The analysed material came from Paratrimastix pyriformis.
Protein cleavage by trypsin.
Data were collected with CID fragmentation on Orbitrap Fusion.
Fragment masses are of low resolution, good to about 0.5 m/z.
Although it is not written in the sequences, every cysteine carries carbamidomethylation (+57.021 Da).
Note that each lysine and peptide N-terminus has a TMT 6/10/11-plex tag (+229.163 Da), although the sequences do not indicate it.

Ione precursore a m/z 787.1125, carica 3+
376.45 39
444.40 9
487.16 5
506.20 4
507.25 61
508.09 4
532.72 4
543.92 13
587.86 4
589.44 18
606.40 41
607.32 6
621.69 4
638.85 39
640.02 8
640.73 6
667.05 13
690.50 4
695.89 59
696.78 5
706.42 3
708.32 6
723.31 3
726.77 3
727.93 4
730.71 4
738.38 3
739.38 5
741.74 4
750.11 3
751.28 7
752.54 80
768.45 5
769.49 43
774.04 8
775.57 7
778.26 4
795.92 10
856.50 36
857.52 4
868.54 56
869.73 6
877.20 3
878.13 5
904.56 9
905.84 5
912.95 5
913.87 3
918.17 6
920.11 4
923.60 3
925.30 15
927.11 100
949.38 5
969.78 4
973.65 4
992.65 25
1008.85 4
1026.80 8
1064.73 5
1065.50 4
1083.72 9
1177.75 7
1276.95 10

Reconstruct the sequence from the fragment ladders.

The 3+ precursor at m/z 787.1125 corresponds to a neutral mass of 2358.316 Da.

Beginning at water plus a proton (19.018), read the y ions from the C-terminus:
y1 376.45: +357.43 = K(+229.16)
y2 507.25: +130.80 = M
y3 606.40: +99.15 = V
y4 769.49: +163.09 = Y
y5 856.50: +87.01 = S
y6 969.78: +113.28 = L/I
y7 1026.80: +57.02 = G
y8 1083.72: +56.92 = G
Remainder from the last y ion to MH+: 1275.60 = a gap (residues unknown)

From the N-terminus, the b series, with one proton (1.007) as its origin:
b2 444.40: +443.39 = a mass that would fit D + V, or L/I + T, after taking off the terminal +229.16
b? 904.56: +460.16 = a gap (residues unknown)
b? 1064.73: +160.17 = C(+57.02)
b? 1177.75: +113.02 = L/I
b? 1276.95: +99.20 = V

Reading, N- to C-terminus: <443.39><460.16>CLVGGLSYVMK (unresolved stretches are given as masses). Read L as L or I.

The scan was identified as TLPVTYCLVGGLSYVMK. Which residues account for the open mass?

Gap 443.39 -> [TMT6plex]-TL (443.295)
Gap 460.16 -> PVTY (460.232)
The peptide's calculated mass is 2358.310 Da.

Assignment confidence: 99%
Labelled peaks: b15++ at 927.11, b12++ at 752.54, y2 at 507.25, b11++ at 695.89, b14-H2O++ at 868.54, y4 at 769.49, y3 at 606.40, b9++ at 638.85, y1 at 376.45, y5 at 856.50, b16++ at 992.65, b8++ or y3-NH3 at 589.44, b9 at 1276.95, b13++ at 795.92, b6 at 904.56, b2 at 444.40, y8 at 1083.72, y7 at 1026.80, b8 at 1177.75, y3 isotope at 607.32, b7 at 1064.73, y6 at 969.78, y2 isotope at 508.09, y5 isotope at 857.52